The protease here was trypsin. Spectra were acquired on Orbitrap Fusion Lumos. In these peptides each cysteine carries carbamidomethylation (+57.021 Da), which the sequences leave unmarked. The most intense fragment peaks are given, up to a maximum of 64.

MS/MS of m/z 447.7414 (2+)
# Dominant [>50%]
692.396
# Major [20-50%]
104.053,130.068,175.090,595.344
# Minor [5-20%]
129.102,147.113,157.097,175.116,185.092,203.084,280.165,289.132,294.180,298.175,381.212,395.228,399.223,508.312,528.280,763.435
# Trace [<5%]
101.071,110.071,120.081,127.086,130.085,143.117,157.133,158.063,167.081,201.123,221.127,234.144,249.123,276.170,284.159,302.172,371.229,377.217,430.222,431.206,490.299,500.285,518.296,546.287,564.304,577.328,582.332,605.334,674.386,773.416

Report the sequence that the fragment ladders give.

In neutral form, the 2+ precursor at m/z 447.7414 has a mass of 893.468 Da.

In the y series, reading runs from the C-terminus and begins at water plus a proton (19.018):
y1 147.113: +128.095 = K
y2 294.180: +147.067 = F
y3 395.228: +101.048 = T
y4 508.312: +113.084 = L/I
y5 595.344: +87.032 = S
y6 692.396: +97.052 = P
y7 763.435: +71.039 = A
MH+ minus the last y ion: 131.04 = M

The peptide matched here is MAPSLTFK; its mass is calculated as 893.468 Da. Telling L from I takes more than these masses.

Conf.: 99%
Fragment assignments: {"y6": 692.396, "a2": 175.090, "y5": 595.344, "immonium M": 104.053, "y3": 395.228, "b2": 203.084, "y4": 508.312, "y2": 294.180, "y7": 763.435, "y1": 147.113, "PSLT internal": 399.223, "PS internal": 185.092, "y1-18": 129.102, "y5(2+)": 298.175, "PS-28 internal": 157.097, "y1-17": 130.085, "y6-18": 674.386, "immonium F": 120.081, "PS-18 internal": 167.081, "SLT internal": 302.172, "TF-28 internal": 221.127, "PSLTF internal": 546.287, "y5-18": 577.328, "SLT-18 internal": 284.159, "SL internal": 201.123, "y3-18": 377.217, "TF internal": 249.123, "y2-18": 276.170, "y4-18": 490.299}